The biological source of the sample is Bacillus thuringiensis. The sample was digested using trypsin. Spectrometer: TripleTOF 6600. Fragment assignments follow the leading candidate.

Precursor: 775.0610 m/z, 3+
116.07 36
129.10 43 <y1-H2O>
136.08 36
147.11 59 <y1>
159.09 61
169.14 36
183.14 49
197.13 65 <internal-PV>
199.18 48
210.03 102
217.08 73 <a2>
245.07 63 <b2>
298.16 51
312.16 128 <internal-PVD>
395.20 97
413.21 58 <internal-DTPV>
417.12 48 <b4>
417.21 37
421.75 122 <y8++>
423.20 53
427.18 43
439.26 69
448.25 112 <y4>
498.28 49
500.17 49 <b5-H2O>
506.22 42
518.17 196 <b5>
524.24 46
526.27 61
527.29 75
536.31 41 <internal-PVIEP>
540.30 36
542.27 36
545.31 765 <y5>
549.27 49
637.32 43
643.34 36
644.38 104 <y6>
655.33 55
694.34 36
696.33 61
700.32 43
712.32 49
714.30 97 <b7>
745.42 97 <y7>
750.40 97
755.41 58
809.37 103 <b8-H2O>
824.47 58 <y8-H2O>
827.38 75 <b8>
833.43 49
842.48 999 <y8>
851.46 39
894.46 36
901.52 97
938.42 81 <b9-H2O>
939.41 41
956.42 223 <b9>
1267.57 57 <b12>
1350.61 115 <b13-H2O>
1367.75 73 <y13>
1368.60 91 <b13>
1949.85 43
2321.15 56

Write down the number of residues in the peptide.
Number of residues: 22.

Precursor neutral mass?
In daltons, 2322.161, from (m/z − 1.00728) × 3.

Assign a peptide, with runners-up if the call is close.
DEGDTPVIEPVDTLPTVPPGFK 0.99

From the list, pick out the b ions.
b2, b4, b5, b7, b8, b9, b12 and b13.

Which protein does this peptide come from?
Spore appendage protein (BT246_26420, A0A9W3SCH2), residues 54 to 75; it is shared, with other genes numbering 1.